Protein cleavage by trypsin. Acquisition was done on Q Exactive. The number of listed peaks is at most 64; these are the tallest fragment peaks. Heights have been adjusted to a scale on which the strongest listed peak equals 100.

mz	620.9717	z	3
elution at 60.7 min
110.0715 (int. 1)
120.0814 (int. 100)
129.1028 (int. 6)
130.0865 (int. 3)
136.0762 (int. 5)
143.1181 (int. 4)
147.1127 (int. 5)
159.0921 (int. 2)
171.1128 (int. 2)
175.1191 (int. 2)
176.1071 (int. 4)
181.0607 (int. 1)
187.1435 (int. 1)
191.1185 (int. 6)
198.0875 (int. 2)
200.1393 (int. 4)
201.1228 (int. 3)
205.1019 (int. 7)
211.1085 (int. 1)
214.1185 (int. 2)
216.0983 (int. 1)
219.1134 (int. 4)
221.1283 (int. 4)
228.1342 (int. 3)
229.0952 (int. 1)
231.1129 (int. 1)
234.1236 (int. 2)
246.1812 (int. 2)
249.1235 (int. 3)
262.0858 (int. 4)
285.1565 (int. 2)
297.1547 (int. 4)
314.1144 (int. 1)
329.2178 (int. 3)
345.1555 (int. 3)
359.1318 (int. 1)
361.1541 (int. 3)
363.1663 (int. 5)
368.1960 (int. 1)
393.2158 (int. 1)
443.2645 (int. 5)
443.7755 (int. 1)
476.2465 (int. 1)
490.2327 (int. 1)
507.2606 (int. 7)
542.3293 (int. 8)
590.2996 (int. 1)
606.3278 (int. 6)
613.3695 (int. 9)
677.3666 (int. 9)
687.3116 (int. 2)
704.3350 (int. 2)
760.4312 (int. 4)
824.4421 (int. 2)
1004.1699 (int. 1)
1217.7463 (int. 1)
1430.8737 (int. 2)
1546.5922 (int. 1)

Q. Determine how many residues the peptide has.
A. Number of residues: 16.

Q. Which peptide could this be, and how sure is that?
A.
  FTNLNNFDAFAVNM(ox)VK (prob. 99%)

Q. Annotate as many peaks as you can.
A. 147.1127: y1; 246.1812: y2; 393.2158: y3; 507.2606: y4; 606.3278: y5; 677.3666: y6; 824.4421: y7; 249.1235: b2; 363.1663: b3; 476.2465: b4; 590.2996: b5; 704.3350: b6; 129.1028: y1-H2O; 130.0865: y1-NH3; 329.2178: y3-CH4SO; 443.2645: y4-CH4SO; 490.2327: y4-NH3; 542.3293: y5-CH4SO; 613.3695: y6-CH4SO; 760.4312: y7-CH4SO; 231.1129: b2-H2O; 345.1555: b3-H2O; 687.3116: b6-NH3; 221.1283: a2; 143.1181: int AV-CO; 171.1128: int AV; 191.1185: int AF-CO; 198.0875: int TN-H2O; 200.1393: int NL-CO; 214.1185: int VN; 216.0983: int TN; 219.1134: int AF; 228.1342: int NL; 229.0952: int NN; 262.0858: int NM(ox); 285.1565: int AVN; 361.1541: int VNM(ox); 120.0814: imm(F)

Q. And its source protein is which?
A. Glucose/galactose-binding lipoprotein (HMPREF9195_01199, A0AA87NS62, Treponema medium), residues 375 to 390; number of other genes with the same peptide: 1.

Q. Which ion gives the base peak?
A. At m/z 120.0814: imm(F), corresponding to the immonium ion of phenylalanine.

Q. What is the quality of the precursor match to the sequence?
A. Theoretical m/z 620.9698; mass error +3.0 ppm.

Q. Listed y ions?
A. y1, y2, y3, y4, y5, y6 and y7.